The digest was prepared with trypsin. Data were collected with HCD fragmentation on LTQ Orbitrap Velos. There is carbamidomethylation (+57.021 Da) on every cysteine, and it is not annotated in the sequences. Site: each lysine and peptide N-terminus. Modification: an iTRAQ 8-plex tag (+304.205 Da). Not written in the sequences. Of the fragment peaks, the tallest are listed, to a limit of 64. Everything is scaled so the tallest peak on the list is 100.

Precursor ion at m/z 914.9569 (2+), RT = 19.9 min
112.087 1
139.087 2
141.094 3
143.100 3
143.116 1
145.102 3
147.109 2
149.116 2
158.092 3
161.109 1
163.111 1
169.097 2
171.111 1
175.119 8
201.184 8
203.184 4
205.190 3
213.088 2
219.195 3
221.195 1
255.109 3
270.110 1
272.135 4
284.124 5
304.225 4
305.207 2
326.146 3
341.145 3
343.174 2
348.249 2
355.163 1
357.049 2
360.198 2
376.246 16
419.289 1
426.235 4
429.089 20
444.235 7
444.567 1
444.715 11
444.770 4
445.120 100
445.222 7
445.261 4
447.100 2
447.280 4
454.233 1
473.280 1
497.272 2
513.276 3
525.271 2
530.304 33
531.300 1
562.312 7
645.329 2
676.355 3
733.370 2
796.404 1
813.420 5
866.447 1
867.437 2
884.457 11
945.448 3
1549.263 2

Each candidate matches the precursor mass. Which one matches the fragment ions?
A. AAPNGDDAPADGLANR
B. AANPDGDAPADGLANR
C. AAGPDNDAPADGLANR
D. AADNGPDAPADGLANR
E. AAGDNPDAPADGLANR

It is D, AADNGPDAPADGLANR. Matched fragment ions of the b and y series: 10 for A, 10 for B, 10 for C, 13 for D and 11 for E.

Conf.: firm, 99%
Peaks accounted for: imm R-NH3 at 112.087, y1-NH3 at 158.092, y1 at 175.119, GPD internal at 270.110, y2-NH3 at 272.135, PDA internal at 284.124, cleaved tag at 305.207, GPDA internal at 341.145, y3-NH3 at 343.174, a1 at 348.249, DAPA internal at 355.163, y3 at 360.198, b1 at 376.246, a2 at 419.289, b2 at 447.280, PADGL internal at 454.233, y4 at 473.280, y5-NH3 at 513.276, PADGLA internal at 525.271, y5 at 530.304, y5 iso1 at 531.300, b3 at 562.312, y6 at 645.329, b4 at 676.355, b5 at 733.370, y8-NH3 at 796.404, y8 at 813.420, y9-H2O at 866.447, y9-NH3 at 867.437, y9 at 884.457, b7 at 945.448